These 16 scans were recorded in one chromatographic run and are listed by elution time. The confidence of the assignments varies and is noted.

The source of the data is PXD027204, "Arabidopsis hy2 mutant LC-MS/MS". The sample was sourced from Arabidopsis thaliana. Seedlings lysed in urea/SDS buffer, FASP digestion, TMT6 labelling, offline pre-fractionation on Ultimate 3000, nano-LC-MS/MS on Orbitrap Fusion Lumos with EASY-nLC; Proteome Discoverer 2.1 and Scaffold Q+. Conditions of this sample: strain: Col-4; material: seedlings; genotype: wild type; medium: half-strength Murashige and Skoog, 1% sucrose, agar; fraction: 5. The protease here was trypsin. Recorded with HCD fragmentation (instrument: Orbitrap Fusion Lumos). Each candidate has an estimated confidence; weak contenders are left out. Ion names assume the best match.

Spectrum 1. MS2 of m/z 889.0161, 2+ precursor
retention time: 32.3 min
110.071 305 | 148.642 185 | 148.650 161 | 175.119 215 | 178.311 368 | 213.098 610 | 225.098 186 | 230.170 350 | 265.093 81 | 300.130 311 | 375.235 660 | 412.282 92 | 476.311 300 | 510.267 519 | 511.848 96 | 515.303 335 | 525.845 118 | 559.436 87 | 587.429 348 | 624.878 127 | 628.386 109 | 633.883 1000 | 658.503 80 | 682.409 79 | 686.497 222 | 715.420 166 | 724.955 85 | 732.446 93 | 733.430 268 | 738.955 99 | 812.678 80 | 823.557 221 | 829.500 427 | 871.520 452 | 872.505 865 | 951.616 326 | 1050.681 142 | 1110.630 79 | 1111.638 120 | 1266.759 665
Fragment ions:
110.071: H immonium
213.098: y2
225.098: internal SH
230.170: tag ion
300.130: y3
510.267: y5
559.436: a1
587.429: b1
624.878: b7-H2O++
633.883: b7++
658.503: a2
682.409: b8++
686.497: b2
738.955: b9++
823.557: b3
951.616: b4
1050.681: b5
1266.759: b7
Hits:
* (+229.16)-K(+229.16)VHQVTDPLSHG via the M+1 peak - confident
Measured neutral mass: 1776.018 Da (M+1 peak)

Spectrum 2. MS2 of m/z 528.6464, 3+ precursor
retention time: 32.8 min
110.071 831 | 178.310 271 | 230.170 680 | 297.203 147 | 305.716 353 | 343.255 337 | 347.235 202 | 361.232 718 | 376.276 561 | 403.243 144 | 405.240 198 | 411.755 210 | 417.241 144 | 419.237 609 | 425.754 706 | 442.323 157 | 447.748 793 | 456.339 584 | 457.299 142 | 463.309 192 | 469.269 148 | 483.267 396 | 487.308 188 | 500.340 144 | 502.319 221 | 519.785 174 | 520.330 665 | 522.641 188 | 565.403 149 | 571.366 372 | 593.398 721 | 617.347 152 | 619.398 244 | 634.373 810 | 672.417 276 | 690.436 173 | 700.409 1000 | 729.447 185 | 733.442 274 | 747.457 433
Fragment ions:
110.071: H immonium
230.170: tag ion
297.203: b3++
343.255: b1
361.232: b4++
376.276: y1
417.241: b5-NH3++
425.754: b5++
456.339: b2
463.309: y2
502.319: y3-H2O
520.330: y3
522.641: prec-NH3+++
565.403: a3
593.398: b3
617.347: y4-NH3
634.373: y4
733.442: y5
Hits:
* (+229.16)-ILHQEVNGSK(+229.16) via the M+1 peak - fairly confident
Measured neutral mass: 1582.917 Da (M+1 peak)

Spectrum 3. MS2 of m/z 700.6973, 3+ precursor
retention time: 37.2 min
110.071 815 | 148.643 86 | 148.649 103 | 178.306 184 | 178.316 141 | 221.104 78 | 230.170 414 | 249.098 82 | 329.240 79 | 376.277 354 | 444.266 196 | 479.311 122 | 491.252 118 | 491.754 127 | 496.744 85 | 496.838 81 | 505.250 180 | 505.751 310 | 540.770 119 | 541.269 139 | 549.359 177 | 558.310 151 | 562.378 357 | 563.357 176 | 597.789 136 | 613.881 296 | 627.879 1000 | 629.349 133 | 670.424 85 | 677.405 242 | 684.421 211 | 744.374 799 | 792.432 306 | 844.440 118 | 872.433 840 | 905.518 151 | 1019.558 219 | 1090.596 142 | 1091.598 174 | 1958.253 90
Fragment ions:
110.071: H immonium
230.170: tag ion
329.240: b1
376.277: y1
444.266: b2
505.250: b7++
505.751: b7++ M+1
540.770: b8++
541.269: b8++ M+1
558.310: b3
562.378: y3
597.789: b9++
629.349: b4
677.405: y4
744.374: b5
792.432: y5
844.440: a6
872.433: b6
905.518: y6
1019.558: y7
1090.596: y8
1091.598: y8 M+1
Hits:
* (+229.16)-VDNADQHANLDDSVK(+229.16) via the M+1 peak - confident
Measured neutral mass: 2099.070 Da (M+1 peak)

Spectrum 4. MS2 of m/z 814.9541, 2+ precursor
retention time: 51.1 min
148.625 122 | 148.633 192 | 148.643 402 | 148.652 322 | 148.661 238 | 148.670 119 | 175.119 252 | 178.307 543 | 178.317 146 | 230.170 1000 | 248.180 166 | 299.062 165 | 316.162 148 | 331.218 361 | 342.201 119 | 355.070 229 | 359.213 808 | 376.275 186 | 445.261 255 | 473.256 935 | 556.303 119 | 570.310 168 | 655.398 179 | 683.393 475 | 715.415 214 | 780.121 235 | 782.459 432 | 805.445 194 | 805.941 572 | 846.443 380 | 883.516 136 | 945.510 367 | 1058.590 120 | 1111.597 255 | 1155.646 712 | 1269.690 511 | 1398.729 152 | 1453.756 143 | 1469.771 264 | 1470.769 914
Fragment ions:
175.119: y1
230.170: tag ion
316.162: y3-NH3
331.218: a1
359.213: b1
445.261: a2
473.256: b2
570.310: b3
655.398: a4
683.393: b4
782.459: b5
805.445: prec-H2O++
805.941: prec-NH3++
846.443: y8
883.516: b6
945.510: y9
1058.590: y10
1111.597: b8
1155.646: y11
1269.690: y12
Hits:
* (+229.16)-ENPLVTNNLAGTR via the M+1 peak - confident
Measured neutral mass: 1627.894 Da (M+1 peak)

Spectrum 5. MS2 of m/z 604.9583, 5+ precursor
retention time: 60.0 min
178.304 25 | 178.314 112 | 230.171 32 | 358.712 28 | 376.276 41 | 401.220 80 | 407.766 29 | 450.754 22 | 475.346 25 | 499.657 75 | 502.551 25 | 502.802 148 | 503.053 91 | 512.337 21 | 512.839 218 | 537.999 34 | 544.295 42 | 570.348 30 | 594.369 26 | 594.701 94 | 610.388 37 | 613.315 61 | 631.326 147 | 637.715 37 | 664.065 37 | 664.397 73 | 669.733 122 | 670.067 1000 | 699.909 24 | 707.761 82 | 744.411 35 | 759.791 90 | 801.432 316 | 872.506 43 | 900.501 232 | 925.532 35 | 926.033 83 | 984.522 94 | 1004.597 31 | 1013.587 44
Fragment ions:
230.171: tag ion
376.276: y1
499.657: y7+++
512.337: internal GK(+229.16)P
512.839: y5++
537.999: y8+++
544.295: b3
570.348: y6++
594.701: y10+++
610.388: y3
613.315: b4-H2O
631.326: b4
637.715: y11+++
670.067: y12+++
707.761: y13+++
744.411: b5
759.791: y15+++
801.432: b6
872.506: a7
900.501: b7
1004.597: y12++
1013.587: b8
Hits:
* (+229.16)-EGQSIGVIPEGIDK(+229.16)N(+0.98)GK(+229.16)PHK(+229.16) - confident
Measured neutral mass: 3019.755 Da

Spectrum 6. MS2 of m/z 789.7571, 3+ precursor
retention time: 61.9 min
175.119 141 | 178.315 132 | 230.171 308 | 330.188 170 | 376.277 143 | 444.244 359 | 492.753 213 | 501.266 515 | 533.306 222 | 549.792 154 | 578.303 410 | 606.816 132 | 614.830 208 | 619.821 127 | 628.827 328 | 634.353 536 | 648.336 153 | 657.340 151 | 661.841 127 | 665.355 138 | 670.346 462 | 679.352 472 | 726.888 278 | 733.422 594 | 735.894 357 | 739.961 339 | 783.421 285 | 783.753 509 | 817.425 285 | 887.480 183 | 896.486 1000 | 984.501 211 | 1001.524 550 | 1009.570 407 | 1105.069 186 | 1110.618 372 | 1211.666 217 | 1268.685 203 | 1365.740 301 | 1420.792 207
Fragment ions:
175.119: y1
230.171: tag ion
330.188: b4++
444.244: b6++
492.753: b7-NH3++
501.266: b7++
533.306: y5
549.792: b8++
578.303: b9++
619.821: b10-H2O++
628.827: b10++
634.353: y6
670.346: b11-H2O++
679.352: b11++
726.888: b12-H2O++
733.422: y7
735.894: b12++
783.421: prec-H2O+++
783.753: prec-NH3+++
817.425: b13++
887.480: b6
896.486: y8
984.501: b7-NH3
1001.524: b7
1009.570: y9
1110.618: y10
1211.666: y11
1268.685: y12
1365.740: y13
Hits:
* (+229.16)-GRSEVENPGTTLYVTGLSTR via the M+1 peak - confident
Measured neutral mass: 2366.249 Da (M+1 peak)

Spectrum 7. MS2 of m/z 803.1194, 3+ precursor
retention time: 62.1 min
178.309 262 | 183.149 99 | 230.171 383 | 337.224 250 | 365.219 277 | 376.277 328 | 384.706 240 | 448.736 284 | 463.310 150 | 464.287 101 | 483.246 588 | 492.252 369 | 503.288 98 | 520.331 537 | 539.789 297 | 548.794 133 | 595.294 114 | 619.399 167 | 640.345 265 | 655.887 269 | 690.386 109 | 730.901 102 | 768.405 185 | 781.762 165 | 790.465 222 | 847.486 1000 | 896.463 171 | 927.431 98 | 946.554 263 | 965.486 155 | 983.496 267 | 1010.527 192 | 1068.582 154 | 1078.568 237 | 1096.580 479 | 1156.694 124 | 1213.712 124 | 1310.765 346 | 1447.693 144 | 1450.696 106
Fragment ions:
230.171: tag ion
365.219: internal LPGP
376.277: y1
384.706: b4++
448.736: b5++
463.310: y2
464.287: internal PGPLV
483.246: b6-H2O++
492.252: b6++
503.288: b2
520.331: y3
539.789: b7-H2O++
548.794: b7++
619.399: y4
640.345: b3
655.887: y12++
730.901: b11++
768.405: b4
790.465: y6
847.486: y7
896.463: b5
946.554: y8
965.486: b6-H2O
983.496: b6
1068.582: a7
1078.568: b7-H2O
1096.580: b7
1156.694: y10
1213.712: y11
1310.765: y12
Hits:
* (+229.16)-C(+57.02)LHQQSLPGPLVGGNVGSK(+229.16) via the M+1 peak - confident
Measured neutral mass: 2406.336 Da (M+1 peak)

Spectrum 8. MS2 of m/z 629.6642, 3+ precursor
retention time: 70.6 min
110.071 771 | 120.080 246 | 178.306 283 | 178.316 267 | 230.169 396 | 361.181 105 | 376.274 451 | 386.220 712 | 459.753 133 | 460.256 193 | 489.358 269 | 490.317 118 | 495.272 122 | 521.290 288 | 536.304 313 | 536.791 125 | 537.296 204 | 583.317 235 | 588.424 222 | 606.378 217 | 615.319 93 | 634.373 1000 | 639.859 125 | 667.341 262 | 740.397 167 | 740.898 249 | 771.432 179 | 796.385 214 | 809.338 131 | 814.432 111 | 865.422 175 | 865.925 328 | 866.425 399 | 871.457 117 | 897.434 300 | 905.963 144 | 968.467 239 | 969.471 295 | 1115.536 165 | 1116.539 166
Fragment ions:
110.071: H immonium
120.080: F immonium
230.169: tag ion
376.274: y1
386.220: b5++
459.753: b6++
460.256: b6++ M+1
495.272: b7++
521.290: b3
536.304: y2
536.791: b8-H2O++
537.296: b8-H2O++ M+1
606.378: a4
634.373: b4
667.341: y3
771.432: b5
796.385: y4
897.434: y5
968.467: y6
969.471: y6 M+1
1115.536: y7
1116.539: y7 M+1
Hits:
* (+229.16)-AYGIHFATEMC(+57.02)K(+229.16) via the M+1 peak - confident
Measured neutral mass: 1885.971 Da (M+1 peak)

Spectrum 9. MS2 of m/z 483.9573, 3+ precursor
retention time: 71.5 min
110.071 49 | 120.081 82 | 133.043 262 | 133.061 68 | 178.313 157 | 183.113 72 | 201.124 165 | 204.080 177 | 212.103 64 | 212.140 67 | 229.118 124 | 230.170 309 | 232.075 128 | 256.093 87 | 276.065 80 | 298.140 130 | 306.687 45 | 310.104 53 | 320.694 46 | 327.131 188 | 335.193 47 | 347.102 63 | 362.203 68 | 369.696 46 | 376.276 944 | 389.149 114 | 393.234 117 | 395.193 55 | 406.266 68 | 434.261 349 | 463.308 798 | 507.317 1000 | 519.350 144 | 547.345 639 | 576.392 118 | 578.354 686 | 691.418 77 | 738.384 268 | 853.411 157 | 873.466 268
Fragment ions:
120.081: F immonium
183.113: internal IS-H2O
201.124: internal IS
212.103: internal PN
229.118: internal DI
230.170: tag ion
327.131: internal PND
376.276: y1
406.266: a2
434.261: b2
463.308: y2
519.350: a3
547.345: b3
576.392: y3
691.418: y4
873.466: b6
Hits:
* (+229.16)-GFLPNDISK(+229.16) via the M+1 peak - confident
Measured neutral mass: 1448.850 Da (M+1 peak)

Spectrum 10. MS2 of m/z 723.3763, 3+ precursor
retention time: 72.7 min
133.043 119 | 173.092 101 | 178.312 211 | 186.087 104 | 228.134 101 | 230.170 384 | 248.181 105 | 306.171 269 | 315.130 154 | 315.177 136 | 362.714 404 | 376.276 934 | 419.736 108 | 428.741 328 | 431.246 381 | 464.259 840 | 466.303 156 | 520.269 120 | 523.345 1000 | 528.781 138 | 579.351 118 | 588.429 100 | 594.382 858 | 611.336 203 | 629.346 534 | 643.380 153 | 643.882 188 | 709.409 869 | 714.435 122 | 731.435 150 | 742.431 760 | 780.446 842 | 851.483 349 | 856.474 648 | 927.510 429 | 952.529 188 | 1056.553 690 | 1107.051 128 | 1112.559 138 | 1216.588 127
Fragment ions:
133.043: C(cam) immonium
173.092: internal TA
186.087: internal NA
228.134: internal LN
230.170: tag ion
315.130: internal NAE
376.276: y1
431.246: b2
523.345: y2
594.382: y3
611.336: b4-H2O
629.346: b4
709.409: y4
714.435: a5
742.431: b5
780.446: y5
851.483: y6
856.474: b6
927.510: b7
952.529: y7
1056.553: b8
1112.559: y8
1216.588: b9
Hits:
* (+229.16)-SNPTLNAEC(+57.02)TAADAFK(+229.16) - confident
Measured neutral mass: 2167.107 Da

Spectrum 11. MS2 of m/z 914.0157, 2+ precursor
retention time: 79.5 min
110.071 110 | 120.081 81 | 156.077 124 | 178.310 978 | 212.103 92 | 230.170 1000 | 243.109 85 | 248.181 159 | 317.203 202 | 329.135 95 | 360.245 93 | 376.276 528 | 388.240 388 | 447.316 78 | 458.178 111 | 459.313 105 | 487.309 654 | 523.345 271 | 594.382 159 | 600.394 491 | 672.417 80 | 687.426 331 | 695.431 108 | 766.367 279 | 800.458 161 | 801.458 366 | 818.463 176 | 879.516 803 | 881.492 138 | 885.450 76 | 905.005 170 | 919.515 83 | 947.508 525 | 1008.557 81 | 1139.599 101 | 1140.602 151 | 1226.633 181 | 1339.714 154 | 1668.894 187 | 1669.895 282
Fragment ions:
120.081: F immonium
230.170: tag ion
317.203: b1
360.245: a2
376.276: y1
388.240: b2
459.313: a3
487.309: b3
523.345: y2
594.382: y3
600.394: b4
687.426: b5
695.431: y4
800.458: b6-H2O
801.458: b6-H2O M+1
818.463: b6
879.516: y6
905.005: prec-NH3++
919.515: a7
947.508: b7
1008.557: y7
1139.599: y8
1140.602: y8 M+1
1226.633: y9
1339.714: y10
Hits:
* (+229.16)-SAVLSMEPSTAFK(+229.16) via the M+1 peak - confident
Measured neutral mass: 1826.017 Da (M+1 peak)

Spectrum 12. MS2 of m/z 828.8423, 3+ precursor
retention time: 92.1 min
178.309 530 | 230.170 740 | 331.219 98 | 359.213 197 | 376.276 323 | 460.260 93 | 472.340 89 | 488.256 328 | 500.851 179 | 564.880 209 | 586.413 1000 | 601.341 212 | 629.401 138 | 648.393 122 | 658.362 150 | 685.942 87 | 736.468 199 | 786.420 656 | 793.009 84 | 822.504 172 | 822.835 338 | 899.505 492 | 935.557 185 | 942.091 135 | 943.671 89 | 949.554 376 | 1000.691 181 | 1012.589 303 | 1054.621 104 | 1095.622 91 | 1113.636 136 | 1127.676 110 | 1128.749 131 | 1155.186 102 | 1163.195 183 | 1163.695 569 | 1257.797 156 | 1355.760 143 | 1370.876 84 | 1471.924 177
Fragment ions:
230.170: tag ion
331.219: a1
359.213: b1
376.276: y1
460.260: a2
472.340: y4++
488.256: b2
500.851: y5++
564.880: y6++
586.413: y3
601.341: b3
629.401: y7++
658.362: b4
685.942: y8++
736.468: y9++
786.420: b5
793.009: y10++
822.504: prec-H2O+++
822.835: prec-NH3+++
899.505: b6
942.091: y13++
943.671: y4
949.554: b13++
1000.691: y5
1012.589: b7
1054.621: b15++
1095.622: b8-H2O
1113.636: b8
1128.749: y6
1257.797: y7
1355.760: b10
1370.876: y8
1471.924: y9
Hits:
* (+229.16)-EELGQLITLEQGK(+229.16)PLK(+229.16) via the M+1 peak - confident
Measured neutral mass: 2483.505 Da (M+1 peak)

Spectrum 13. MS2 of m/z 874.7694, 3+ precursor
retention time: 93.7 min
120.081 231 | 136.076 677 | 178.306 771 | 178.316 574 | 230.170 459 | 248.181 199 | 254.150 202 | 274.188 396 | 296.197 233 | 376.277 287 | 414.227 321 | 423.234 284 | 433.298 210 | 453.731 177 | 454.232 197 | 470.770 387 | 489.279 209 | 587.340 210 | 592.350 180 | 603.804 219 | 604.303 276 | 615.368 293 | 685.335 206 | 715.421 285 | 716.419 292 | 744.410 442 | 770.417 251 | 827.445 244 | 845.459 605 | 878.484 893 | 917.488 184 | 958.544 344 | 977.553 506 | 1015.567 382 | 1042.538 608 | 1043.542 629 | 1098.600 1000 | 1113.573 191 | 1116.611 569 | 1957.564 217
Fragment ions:
120.081: F immonium
136.076: Y immonium
230.170: tag ion
274.188: y2
453.731: b5++
454.232: b5++ M+1
603.804: b8++
604.303: b8++ M+1
685.335: b9++
770.417: y7
917.488: y8
Hits:
* (+229.16)-FREEDVSNYFSTFGPVQDVR via the M+1 peak - fairly confident
Measured neutral mass: 2621.286 Da (M+1 peak)

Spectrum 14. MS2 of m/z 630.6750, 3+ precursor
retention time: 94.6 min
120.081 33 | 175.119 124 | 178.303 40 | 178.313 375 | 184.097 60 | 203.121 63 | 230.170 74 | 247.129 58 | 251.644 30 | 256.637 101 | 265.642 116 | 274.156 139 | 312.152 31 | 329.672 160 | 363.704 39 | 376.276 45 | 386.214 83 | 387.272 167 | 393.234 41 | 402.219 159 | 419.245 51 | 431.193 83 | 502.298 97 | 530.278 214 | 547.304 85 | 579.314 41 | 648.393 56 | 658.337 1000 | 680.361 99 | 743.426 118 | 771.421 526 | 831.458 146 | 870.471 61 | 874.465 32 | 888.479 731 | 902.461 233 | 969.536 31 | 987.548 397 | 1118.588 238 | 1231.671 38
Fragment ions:
175.119: y1
230.170: tag ion
387.272: y3
402.219: b2
502.298: y4
530.278: b3
658.337: b4
743.426: a5
771.421: b5
831.458: y7
870.471: y8-H2O
874.465: a6
888.479: y8
902.461: b6
969.536: y9-H2O
987.548: y9
1118.588: y10
1231.671: y11
Hits:
* (+229.16)-GDQQIMVGSLEDVLR via the M+1 peak - confident
Measured neutral mass: 1889.003 Da (M+1 peak)

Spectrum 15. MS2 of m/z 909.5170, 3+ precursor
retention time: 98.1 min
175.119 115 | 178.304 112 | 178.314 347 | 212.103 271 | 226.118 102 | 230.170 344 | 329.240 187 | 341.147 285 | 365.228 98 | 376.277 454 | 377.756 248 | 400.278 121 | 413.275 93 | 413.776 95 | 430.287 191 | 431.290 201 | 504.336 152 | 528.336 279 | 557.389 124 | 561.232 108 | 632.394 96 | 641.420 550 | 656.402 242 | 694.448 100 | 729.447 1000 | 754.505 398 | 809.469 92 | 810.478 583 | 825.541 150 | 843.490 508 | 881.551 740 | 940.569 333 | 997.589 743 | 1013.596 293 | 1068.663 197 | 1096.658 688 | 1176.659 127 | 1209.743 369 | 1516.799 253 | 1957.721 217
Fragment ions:
212.103: internal PN
226.118: internal PQ
230.170: tag ion
329.240: b1
341.147: internal PNE
365.228: y4++
376.277: y1
400.278: b2
504.336: y2
528.336: b3
561.232: internal PNEYG
632.394: y3
641.420: b4
729.447: y4
754.505: b5
825.541: b6
843.490: y5
940.569: b7
997.589: b8
1013.596: y7
1068.663: a9
1096.658: b9
1176.659: y8
1209.743: b10
1516.799: y11
Hits:
* (+229.16)-VAQLLADGVIPNEYGINPQQK(+229.16) via the M+1 peak - confident
Measured neutral mass: 2725.529 Da (M+1 peak)

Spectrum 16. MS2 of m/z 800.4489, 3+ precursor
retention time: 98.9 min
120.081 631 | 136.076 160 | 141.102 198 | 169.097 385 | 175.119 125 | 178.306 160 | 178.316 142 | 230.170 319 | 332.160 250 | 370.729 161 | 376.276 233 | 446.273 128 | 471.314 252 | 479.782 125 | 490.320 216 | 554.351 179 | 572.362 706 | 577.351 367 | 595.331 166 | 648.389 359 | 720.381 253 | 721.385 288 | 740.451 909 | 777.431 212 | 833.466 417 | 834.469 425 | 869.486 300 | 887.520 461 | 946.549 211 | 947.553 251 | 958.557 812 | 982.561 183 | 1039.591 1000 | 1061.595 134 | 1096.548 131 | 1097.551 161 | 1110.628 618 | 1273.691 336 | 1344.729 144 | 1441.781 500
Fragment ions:
120.081: F immonium
136.076: Y immonium
141.102: internal PA-CO
169.097: internal PA
175.119: y1
230.170: tag ion
332.160: internal PAY
446.273: y4
471.314: b3
554.351: b4-H2O
572.362: b4
740.451: b6
869.486: y9
887.520: b7
958.557: b8
982.561: y10
1039.591: y11
1110.628: y12
1273.691: y13
1344.729: y14
1441.781: y15
Hits:
* (+229.16)-AAVTPAFAPAYAGIN(-17.03)GLGVSLAR - leaning
Measured neutral mass: 2398.325 Da